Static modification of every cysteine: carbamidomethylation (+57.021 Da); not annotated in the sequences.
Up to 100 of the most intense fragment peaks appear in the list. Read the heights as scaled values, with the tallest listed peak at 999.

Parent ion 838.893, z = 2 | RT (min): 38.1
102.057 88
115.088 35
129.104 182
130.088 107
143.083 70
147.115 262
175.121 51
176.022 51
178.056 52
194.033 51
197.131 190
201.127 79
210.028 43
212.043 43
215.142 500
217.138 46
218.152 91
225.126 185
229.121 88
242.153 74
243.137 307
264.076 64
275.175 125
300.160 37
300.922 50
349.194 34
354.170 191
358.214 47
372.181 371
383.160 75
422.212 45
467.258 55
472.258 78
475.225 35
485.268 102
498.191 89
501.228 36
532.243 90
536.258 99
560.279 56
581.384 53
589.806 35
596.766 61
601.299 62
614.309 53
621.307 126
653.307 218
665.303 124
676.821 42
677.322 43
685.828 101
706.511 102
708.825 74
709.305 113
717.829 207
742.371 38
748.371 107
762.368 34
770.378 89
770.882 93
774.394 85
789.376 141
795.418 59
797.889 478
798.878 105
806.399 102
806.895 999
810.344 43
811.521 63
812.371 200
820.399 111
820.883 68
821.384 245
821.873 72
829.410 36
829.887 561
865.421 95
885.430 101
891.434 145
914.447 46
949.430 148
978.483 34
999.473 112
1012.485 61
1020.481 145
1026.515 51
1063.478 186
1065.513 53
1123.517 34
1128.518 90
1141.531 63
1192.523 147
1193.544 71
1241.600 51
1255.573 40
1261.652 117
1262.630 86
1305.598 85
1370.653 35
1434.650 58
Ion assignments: 147.115 = y1 +K, 218.152 = y2 +A, 275.175 = y3 +G, 422.212 = y4 +M(ox), 536.258 = y5 +N, 665.303 = y6 +E, 812.371 = y7 +F, 949.430 = y8 +H, 475.225 = y8(2+), 1063.478 = y9 +N, 532.243 = y9(2+), 1192.523 = y10 +E, 596.766 = y10(2+), 1305.598 = y11 +L, 653.307 = y11(2+), 1434.650 = y12 +E, 717.829 = y12(2+), 243.137 = b2 +EI, 372.181 = b3 +E, 485.268 = b4 +L, 614.309 = b5 +E, 865.421 = b7 +NH, 1012.485 = b8 +F, 1141.531 = b9 +E, 1255.573 = b10 +N, 129.104 = y1-18, 130.088 = y1-17, 201.127 = y2-17, 358.214 = y4-64, 472.258 = y5-64, 601.299 = y6-64, 748.371 = y7-64, 885.430 = y8-64, 999.473 = y9-64, 1128.518 = y10-64, 1241.600 = y11-64, 621.307 = y11-64(2+), 1370.653 = y12-64, 685.828 = y12-64(2+), 708.825 = y12-18(2+), 225.126 = b2-18, 354.170 = b3-18, 467.258 = b4-18, 1123.517 = b9-18, 102.057 = a1, 215.142 = a2, 806.895 = parent-64(2+), 829.887 = parent-18(2+)
Peptide candidates: {"EIELENHFENM(ox)GAK": "99%"}
PTMs: oxidation on M11; Formula: C71H109N19O26S; Monoisotopic mass: 1675.7512 Da; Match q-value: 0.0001; Source protein: Chaperonin GroEL (groL, A0A5F0MH59); Protein positions: 58-71; Species: Carnobacterium divergens; Precursor neutral mass: 1675.771 Da; Residues the ladder does not order: E1-I2

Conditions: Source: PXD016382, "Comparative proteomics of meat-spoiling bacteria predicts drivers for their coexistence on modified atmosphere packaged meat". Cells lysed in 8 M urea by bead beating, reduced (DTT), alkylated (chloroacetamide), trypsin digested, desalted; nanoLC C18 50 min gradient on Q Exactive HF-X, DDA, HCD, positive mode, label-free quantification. Experimental condition: material: bacterial cells; medium: meat simulation medium; time: exponential growth phase. The digesting enzyme was trypsin. Fragmentation by HCD; spectra measured on Q Exactive HF-X.